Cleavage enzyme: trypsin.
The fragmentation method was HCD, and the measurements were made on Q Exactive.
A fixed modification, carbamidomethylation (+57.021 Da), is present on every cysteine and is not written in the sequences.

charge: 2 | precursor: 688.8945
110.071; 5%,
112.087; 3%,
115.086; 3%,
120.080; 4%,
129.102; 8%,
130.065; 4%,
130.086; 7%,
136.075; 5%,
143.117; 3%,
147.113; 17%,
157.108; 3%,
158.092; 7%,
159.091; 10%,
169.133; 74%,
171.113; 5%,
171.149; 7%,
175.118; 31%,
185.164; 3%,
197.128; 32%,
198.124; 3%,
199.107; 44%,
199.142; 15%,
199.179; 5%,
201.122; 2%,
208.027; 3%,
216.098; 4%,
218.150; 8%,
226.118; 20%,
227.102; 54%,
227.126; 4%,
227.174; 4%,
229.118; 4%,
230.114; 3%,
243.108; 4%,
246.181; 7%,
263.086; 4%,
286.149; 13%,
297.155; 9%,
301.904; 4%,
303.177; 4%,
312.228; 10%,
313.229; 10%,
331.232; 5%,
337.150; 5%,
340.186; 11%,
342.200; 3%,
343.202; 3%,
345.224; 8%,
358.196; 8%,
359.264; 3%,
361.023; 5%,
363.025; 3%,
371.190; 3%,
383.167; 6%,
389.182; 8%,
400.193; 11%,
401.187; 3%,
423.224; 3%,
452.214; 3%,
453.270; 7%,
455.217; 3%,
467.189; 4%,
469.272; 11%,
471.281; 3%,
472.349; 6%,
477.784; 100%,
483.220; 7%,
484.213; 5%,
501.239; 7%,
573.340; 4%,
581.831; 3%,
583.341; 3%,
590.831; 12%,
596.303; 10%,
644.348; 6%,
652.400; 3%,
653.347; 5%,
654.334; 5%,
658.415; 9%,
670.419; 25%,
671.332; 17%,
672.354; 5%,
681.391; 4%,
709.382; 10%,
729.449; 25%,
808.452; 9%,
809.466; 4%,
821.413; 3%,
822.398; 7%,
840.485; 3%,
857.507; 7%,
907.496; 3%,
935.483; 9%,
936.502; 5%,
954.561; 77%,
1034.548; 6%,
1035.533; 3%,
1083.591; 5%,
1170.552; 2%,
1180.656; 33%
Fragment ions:
mz,ion
147.113,y1
246.181,y2
359.264,y3
472.349,y4
658.415,y6
729.449,y7
857.507,y8
954.561,y9
477.784,y9^2+
1180.656,y11
590.831,y11^2+
197.128,b2
423.224,b4
129.102,y1-H2O
130.086,y1-NH3
840.485,y8-NH3
469.272,y9-NH3^2+
581.831,y11-H2O^2+
169.133,a2
198.124,PQ-CO internal
199.107,PE-CO internal
199.179,LL-CO internal
226.118,PQ internal
227.102,PE internal
227.174,LL internal
297.155,PQA internal
371.190,AGEL internal
452.214,PEPQ internal
483.220,PQAGE internal
596.303,PQAGEL internal
Proposed peptide: PVPEPQAGELLVK (near certain)
Modifications: none | Chemical formula: C63H105N15O19 | Theoretical neutral mass: 1375.7711 Da | Mass error: +2.4 ppm | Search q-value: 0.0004 | Precursor neutral mass: 1375.774 Da | Residues whose order the peaks leave open: P1-V2, P3-E4, G8-E9